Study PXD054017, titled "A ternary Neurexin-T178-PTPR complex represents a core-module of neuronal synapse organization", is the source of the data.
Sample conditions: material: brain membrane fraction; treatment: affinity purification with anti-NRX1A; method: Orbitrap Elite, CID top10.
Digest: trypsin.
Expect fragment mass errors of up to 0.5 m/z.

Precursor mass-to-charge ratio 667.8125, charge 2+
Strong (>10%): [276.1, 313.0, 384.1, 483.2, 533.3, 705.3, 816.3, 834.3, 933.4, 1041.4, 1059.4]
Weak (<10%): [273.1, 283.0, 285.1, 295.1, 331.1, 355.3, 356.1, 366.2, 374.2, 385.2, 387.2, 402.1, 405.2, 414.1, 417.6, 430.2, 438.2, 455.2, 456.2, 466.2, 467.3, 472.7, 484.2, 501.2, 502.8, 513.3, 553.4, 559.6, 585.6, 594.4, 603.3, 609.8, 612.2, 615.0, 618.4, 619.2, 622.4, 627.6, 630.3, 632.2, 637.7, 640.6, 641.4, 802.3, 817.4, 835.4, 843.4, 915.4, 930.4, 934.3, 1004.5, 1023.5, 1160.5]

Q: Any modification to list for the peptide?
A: No.

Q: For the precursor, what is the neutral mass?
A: 1333.610 Da, found by subtracting 1.00728 from the m/z and multiplying the difference by 2.

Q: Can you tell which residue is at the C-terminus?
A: Arginine, symbol R.

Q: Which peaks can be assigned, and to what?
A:
276.1: y2 +TR
405.2: y3 +E
533.3: y4 +K
705.3: y6 +GD
834.3: y7 +E
417.6: y7^2
933.4: y8 +V
467.3: y8^2
1004.5: y9 +A
502.8: y9^2
603.3: y11^2 +SN
331.1: b3 +ESN
402.1: b4 +A
501.2: b5 +V
802.3: b8 +EGD
930.4: b9 +K
1059.4: b10 +E
1160.5: b11 +T
387.2: y3-H2O
816.3: y7-H2O
915.4: y8-H2O
313.0: b3-H2O
384.1: b4-H2O
483.2: b5-H2O
612.2: b6-H2O
1041.4: b10-H2O
835.4: y7 isotope
934.3: y8 isotope

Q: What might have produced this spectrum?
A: ESNAVEGDKETR (secure, 99%)

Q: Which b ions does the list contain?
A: b3, b4, b5, b8, b9, b10 and b11.